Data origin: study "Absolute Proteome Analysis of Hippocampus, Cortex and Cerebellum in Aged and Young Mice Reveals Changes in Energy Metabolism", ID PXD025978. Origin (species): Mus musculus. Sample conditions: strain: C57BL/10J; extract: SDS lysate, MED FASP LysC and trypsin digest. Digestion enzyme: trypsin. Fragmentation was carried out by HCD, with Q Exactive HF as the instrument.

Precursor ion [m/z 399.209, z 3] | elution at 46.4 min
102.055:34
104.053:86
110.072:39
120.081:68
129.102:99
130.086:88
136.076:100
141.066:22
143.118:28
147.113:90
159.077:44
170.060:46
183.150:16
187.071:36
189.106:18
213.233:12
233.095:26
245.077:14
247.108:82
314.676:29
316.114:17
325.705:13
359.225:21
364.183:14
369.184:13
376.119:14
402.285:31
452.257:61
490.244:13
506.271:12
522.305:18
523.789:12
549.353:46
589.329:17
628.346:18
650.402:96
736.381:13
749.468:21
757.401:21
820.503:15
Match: MEDAVTFVRK (99%)
Elemental formula: C52H86N14O16S
Bonds covered: 6 of 9
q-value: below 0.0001
Organism: Mus musculus
Order taken from the database: M1-D3, V8-R9
Peak assignments:
147.113 → y1+
402.285 → y3+
549.353 → y4+
650.402 → y5+
325.705 → y5++
749.468 → y6+
820.503 → y7+
376.119 → b3+
129.102 → y1-H2O+
130.086 → y1-NH3+
523.789 → y9-H2O++
233.095 → a2+
159.077 → internal DA-CO
187.071 → internal DA
245.077 → internal ED
316.114 → internal EDA
102.055 → imm E
104.053 → imm M
120.081 → imm F